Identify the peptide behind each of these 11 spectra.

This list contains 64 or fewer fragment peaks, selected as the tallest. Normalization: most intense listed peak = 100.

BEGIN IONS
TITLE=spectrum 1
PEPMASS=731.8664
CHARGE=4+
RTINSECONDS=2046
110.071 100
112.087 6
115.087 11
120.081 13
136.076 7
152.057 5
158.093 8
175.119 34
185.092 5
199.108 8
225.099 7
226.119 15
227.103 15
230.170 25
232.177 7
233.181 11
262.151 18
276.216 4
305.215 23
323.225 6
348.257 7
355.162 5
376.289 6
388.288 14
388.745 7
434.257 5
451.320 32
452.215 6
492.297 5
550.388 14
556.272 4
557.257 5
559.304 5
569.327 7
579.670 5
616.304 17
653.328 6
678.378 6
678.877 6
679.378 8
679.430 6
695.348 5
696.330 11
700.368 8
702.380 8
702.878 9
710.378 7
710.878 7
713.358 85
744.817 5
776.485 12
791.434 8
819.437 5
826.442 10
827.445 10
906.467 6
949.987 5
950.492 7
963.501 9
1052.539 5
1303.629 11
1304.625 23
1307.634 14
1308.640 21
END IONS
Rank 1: [TMTpro]-MK[TMTpro]DFGSEPQM[Oxidation]ADHLPPQESR
Conf.: 0.85
Other possibilities: [TMTpro]-M[Oxidation]K[TMTpro]DFGSEPQMADHLPPQESR - 0.05
Too few site-determining ions to place the modification firmly.
Mass error: -3.0 ppm | Share of listed intensity explained: 53% | From protein: YLP motif-containing protein 1 (YLPM1, P49750) | Protein positions: 1476-1495 | Organism: Homo sapiens | Order not shown by the fragments: M1-D3, F4-E7, P8-D12, P16-E18
Interpreted peaks for the leading candidate:
110.071	imm(H)
112.087	imm(R-NH3)
120.081	imm(F)
158.093	y1-NH3
175.119	y1
199.108	int. EP-CO
226.119	int. PQ
227.103	int. EP
262.151	y2
305.215	whole tag
355.162	int. EPQ
452.215	int. PPQE
492.297	b3 2+
616.304	y5
695.348	y6-H2O
696.330	y6-NH3
702.380	b7 2+
702.878	b7 2+ 13C
713.358	y6
826.442	y7
827.445	y7 13C
963.501	y8

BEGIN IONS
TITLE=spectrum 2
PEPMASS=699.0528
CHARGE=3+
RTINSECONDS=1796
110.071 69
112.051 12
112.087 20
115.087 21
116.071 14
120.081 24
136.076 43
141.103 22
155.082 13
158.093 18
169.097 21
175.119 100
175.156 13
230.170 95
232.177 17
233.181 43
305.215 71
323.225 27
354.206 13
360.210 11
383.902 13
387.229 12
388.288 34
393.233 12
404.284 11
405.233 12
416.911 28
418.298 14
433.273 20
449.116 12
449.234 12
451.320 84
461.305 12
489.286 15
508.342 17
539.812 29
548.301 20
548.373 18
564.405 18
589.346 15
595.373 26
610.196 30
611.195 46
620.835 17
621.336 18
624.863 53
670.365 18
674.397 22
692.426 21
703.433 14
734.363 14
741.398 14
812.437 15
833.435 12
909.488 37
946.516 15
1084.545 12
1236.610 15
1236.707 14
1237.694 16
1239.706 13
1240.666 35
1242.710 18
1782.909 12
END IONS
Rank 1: [TMTpro]-HRLDLGEDYPSGK[TMTpro]
Conf.: 0.90
Other possibilities: none in contention
Mass error: +0.5 ppm | Share of listed intensity explained: 27% | From protein: ATP-dependent RNA helicase DHX15 (DHX15, O43143) | Protein positions: 5-17 | Organism: Homo sapiens | Order not shown by the fragments: H1-D8
Interpreted peaks:
110.071	imm(H)
112.087	imm(R-NH3)
136.076	imm(Y)
305.215	whole tag
405.233	b4-NH3 2+
451.320	y1
508.342	y2
595.373	y3
620.835	b8 2+
621.336	b8 2+ 13C
692.426	y4
1240.666	b8

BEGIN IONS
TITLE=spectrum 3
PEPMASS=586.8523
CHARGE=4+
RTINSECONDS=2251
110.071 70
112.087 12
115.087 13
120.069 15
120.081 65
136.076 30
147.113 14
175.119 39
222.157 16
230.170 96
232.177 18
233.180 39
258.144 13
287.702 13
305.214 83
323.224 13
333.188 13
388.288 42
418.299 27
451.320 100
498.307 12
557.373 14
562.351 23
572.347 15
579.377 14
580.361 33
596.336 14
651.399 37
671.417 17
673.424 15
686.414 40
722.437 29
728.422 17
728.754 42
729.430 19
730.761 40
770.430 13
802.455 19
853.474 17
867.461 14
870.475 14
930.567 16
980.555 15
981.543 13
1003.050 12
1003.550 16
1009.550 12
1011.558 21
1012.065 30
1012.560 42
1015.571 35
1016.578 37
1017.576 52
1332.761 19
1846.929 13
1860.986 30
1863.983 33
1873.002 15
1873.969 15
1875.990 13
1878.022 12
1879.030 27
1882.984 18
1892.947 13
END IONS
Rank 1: [TMTpro]-LRELNK[TMTpro]EMAAEK[TMTpro]
Conf.: 0.99
Other possibilities: none in contention
Mass error: +1.5 ppm | Share of listed intensity explained: 27% | From protein: Ribosome-binding protein 1 (RRBP1, Q9P2E9) | Protein positions: 723-734 | Organism: Homo sapiens | Order not shown by the fragments: E3-N5, K6-E7
Interpreted peaks:
112.087	imm(R-NH3)
287.702	b2 2+
305.214	whole tag
418.299	b1
451.320	y1
557.373	b2-NH3
562.351	y2-H2O
580.361	y2
651.399	y3
673.424	b6-NH3 2+
686.414	b3-NH3
722.437	y4
853.474	y5
930.567	b5

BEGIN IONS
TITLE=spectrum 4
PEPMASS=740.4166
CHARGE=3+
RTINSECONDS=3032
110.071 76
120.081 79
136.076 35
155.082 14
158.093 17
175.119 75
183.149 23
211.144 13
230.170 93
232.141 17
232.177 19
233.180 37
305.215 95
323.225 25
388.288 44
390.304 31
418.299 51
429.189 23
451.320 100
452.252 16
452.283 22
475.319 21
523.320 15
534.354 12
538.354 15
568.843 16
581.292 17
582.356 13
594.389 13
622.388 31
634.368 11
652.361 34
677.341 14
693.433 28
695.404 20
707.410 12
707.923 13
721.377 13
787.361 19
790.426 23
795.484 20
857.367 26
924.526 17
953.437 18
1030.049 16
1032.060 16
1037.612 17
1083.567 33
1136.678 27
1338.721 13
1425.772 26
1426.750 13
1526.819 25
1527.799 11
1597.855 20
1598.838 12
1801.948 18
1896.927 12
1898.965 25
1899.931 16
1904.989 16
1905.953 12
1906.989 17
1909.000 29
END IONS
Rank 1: [TMTpro]-LGFATSSDVIEMK[TMTpro]GR
Conf.: 0.99
Other possibilities: none in contention
Mass error: +0.1 ppm | Share of listed intensity explained: 39% | From protein: Exosome RNA helicase MTR4 (MTREX, P42285) | Protein positions: 861-875 | Organism: Homo sapiens | Order not shown by the fragments: S6-D8, M12-K13
Interpreted peaks:
120.081	imm(F)
158.093	y1-NH3
175.119	y1
232.141	y2
305.215	whole tag
390.304	a1
418.299	b1
475.319	b2
568.843	y7 2+
594.389	a3
622.388	b3
790.426	y12-H2O 2+
795.484	y4
924.526	y5
1037.612	y6
1083.567	b8
1136.678	y7
1425.772	y10
1526.819	y11
1597.855	y12
1801.948	y14

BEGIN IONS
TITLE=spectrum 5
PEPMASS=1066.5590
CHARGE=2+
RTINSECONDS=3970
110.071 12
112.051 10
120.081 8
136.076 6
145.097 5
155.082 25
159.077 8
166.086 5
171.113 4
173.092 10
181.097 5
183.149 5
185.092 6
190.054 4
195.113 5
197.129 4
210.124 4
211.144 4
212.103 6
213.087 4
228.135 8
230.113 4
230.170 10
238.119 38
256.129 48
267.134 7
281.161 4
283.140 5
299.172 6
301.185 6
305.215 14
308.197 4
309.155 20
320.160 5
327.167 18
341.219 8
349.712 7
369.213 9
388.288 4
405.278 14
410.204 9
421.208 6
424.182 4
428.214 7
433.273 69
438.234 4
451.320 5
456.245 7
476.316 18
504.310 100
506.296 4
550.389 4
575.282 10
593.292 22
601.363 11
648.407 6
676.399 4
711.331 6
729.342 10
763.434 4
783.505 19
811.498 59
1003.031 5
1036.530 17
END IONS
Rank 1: [TMTpro]-QAPPLPTGLSASDPGTATF
Conf.: 0.90
Other possibilities: none in contention
Mass error: -4.1 ppm | Share of listed intensity explained: 75% | Order not shown by the fragments: P4-L5, P6-D13, P14-A17
Interpreted peaks:
120.081	imm(F)
145.097	int. TA-CO
155.082	int. PG
159.077	int. TG
166.086	y1
171.113	int. GL
173.092	int. TA
183.149	int. PL-CO
185.092	int. DP-CO
195.113	int. PP
211.144	int. PL
212.103	int. GTA-H2O
213.087	int. DP
230.113	int. GTA
238.119	int. PTG-H2O
256.129	int. PTG
267.134	y2
305.215	whole tag
308.197	int. PPL
320.160	y3-H2O
327.167	int. PGTA
369.213	int. LPTG
405.278	a1
421.208	y4-H2O
428.214	int. PGTAT
433.273	b1
456.245	int. PTGLS
476.316	a2
504.310	b2
506.296	int. PPLPT
575.282	y6-H2O
593.292	y6
601.363	b3
783.505	a5
811.498	b5

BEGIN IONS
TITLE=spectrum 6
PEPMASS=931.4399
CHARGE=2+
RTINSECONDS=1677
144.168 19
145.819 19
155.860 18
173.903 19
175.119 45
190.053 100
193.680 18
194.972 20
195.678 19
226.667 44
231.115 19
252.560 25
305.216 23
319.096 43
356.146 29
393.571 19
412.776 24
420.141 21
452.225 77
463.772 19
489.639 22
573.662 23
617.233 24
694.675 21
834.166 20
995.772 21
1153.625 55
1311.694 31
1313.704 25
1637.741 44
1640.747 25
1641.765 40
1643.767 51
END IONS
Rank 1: [Acetyl]-M[Oxidation]ETMASPGK[TMTpro]DNYR
Conf.: 0.99
Other possibilities: none in contention
Mass error: -1.0 ppm | Share of listed intensity explained: 41% | From protein: Importin subunit alpha-7 (KPNA6, O60684) | Protein positions: 1-13 | Organism: Homo sapiens | Order not shown by the fragments: A5-S6, P7-D10, N11-Y12
Interpreted peaks:
175.119	y1
190.053	b1
305.216	whole tag
319.096	b2
356.146	b3-CH4SO
420.141	b3
452.225	y3
1153.625	y7
1311.694	y9

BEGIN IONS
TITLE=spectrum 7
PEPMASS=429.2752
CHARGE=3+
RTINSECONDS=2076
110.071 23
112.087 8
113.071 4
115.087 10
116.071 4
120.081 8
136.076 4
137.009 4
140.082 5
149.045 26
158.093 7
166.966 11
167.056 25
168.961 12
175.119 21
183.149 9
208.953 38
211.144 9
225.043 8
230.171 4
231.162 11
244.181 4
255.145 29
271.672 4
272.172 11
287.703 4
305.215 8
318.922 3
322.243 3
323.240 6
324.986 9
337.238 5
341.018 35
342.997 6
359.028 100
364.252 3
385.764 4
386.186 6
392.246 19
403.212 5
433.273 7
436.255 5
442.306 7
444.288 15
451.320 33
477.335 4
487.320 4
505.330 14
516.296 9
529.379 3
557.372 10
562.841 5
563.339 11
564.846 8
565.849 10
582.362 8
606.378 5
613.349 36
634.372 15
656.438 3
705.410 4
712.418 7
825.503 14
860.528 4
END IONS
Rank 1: [TMTpro]-RLVPLMPR
Conf.: 0.99
Other possibilities: none in contention
Mass error: +1.0 ppm | Share of listed intensity explained: 27% | From protein: BRCA2-interacting transcriptional repressor EMSY (EMSY, Q7Z589) | Protein positions: 98-105 | Organism: Homo sapiens | Order not shown by the fragments: none
Interpreted peaks:
112.087	imm(R-NH3)
158.093	y1-NH3
175.119	y1
231.162	b1 2+
255.145	y2-NH3
272.172	y2
287.703	b2 2+
305.215	whole tag
337.238	b3 2+
385.764	b4 2+
386.186	y3-NH3
403.212	y3
442.306	b5 2+
516.296	y4
557.372	b2-NH3
613.349	y5
656.438	b3-NH3
712.418	y6
825.503	y7

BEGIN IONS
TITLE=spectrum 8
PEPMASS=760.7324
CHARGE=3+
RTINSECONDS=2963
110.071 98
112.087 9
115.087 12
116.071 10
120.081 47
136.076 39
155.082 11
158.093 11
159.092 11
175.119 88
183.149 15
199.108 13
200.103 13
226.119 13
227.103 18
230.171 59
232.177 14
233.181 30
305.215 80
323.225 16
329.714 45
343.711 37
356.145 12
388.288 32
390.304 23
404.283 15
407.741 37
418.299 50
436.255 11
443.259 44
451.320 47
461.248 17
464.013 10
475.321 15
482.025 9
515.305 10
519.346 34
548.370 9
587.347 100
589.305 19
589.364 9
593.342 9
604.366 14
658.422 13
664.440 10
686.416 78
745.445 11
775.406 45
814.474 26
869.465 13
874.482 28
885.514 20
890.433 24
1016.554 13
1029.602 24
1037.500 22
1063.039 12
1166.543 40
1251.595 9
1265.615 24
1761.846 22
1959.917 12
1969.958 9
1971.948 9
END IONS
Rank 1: [TMTpro]-LTPEEMMDSSTFK[TMTpro]R
Conf.: 0.90
Other possibilities: none in contention
Mass error: -1.5 ppm | Share of listed intensity explained: 27% | From protein: Nipped-B-like protein (NIPBL, Q6KC79) | Protein positions: 1188-1201 | Organism: Homo sapiens | Order not shown by the fragments: P3-E4, M6-D8, S9-K13
Interpreted peaks:
112.087	imm(R-NH3)
120.081	imm(F)
158.093	y1-NH3
175.119	y1
305.215	whole tag
356.145	int. PEE
390.304	a1
418.299	b1
515.305	y6 2+
519.346	b2
745.445	b4
874.482	b5
1029.602	y6
1251.595	b8
1761.846	y12

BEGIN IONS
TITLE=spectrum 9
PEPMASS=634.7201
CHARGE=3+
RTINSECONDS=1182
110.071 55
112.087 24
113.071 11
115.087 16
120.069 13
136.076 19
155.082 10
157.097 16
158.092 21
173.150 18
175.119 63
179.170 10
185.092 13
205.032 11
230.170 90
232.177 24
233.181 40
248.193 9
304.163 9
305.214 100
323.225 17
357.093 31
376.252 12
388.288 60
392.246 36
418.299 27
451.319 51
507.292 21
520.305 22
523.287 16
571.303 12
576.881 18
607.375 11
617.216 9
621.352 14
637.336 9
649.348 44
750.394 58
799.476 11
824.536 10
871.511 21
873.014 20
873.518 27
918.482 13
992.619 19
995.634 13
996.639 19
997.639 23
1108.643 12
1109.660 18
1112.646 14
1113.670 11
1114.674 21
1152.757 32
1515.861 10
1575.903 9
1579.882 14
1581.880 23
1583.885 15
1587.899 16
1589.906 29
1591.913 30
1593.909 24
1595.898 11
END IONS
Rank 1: [TMTpro]-SQETPATK[TMTpro]K[TMTpro]
Conf.: 0.99
Other possibilities: none in contention
Mass error: -1.0 ppm | Share of listed intensity explained: 26% | From protein: U1 small nuclear ribonucleoprotein A (SNRPA, P09012) | Protein positions: 115-123 | Organism: Homo sapiens | Order not shown by the fragments: P5-A6, T7-K8
Interpreted peaks:
305.214	whole tag
392.246	b1
451.319	y1
520.305	b2
576.881	y5 2+
621.352	a3
649.348	b3
750.394	b4
918.482	b6
1152.757	y5

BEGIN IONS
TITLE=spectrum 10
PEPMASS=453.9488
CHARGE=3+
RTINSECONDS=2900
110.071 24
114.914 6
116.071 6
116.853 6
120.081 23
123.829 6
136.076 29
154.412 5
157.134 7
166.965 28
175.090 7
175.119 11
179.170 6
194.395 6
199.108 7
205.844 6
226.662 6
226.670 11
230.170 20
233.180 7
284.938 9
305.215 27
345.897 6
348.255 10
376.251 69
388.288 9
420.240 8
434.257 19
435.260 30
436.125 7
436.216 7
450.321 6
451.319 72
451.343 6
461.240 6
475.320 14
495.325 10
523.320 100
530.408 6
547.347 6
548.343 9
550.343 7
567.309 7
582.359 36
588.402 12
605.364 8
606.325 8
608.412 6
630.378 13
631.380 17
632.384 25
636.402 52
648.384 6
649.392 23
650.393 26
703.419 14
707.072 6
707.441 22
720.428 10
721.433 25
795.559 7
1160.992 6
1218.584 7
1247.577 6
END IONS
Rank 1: [TMTpro]-AFIAAMK[TMTpro]
Conf.: 0.98
Other possibilities: none in contention
Mass error: +0.3 ppm | Share of listed intensity explained: 42% | Order not shown by the fragments: none
Interpreted peaks:
120.081	imm(F)
305.215	whole tag
348.255	a1
376.251	b1
451.319	y1
495.325	a2
523.320	b2
582.359	y2
608.412	a3
636.402	b3
707.441	b4

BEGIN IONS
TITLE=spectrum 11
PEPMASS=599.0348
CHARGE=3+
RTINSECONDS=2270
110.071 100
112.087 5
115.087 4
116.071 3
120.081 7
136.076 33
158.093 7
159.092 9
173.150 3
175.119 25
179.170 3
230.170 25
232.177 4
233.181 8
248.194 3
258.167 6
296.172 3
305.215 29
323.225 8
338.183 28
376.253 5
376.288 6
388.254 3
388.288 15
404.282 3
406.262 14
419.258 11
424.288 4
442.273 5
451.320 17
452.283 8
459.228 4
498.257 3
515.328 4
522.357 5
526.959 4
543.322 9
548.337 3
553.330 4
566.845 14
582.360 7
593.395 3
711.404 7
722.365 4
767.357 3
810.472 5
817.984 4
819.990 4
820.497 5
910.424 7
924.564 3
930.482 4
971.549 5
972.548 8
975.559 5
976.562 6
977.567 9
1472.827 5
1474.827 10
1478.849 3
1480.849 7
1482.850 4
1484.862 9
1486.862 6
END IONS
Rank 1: [TMTpro]-FTK[TMTpro]VEMK[TMTpro]
Conf.: 0.90
Other possibilities: none in contention
Mass error: -3.9 ppm | Share of listed intensity explained: 15% | From protein: LINE-1 retrotransposable element ORF1 protein (L1RE1, Q9UN81) | Protein positions: 221-227 | Organism: Homo sapiens | Order not shown by the fragments: none
Interpreted peaks:
120.081	imm(F)
305.215	whole tag
424.288	a1
451.320	y1
452.283	b1
553.330	b2
582.360	y2
711.404	y3
810.472	y4

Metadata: Sampled organism(s): Homo sapiens. LNCaP nuclear lysates treated with RNA ligands; SPROX, TPP or triple helix pulldown; iFASP digestion, TMT 16-plex labelling, offline C18 cleanup; LC-MS/MS on Orbitrap Exploris 480. Sample conditions: strain: LNCaP; material: nuclear lysate. enzyme=trypsin. Tandem mass spectra were obtained on Orbitrap Exploris 480 by means of HCD fragmentation.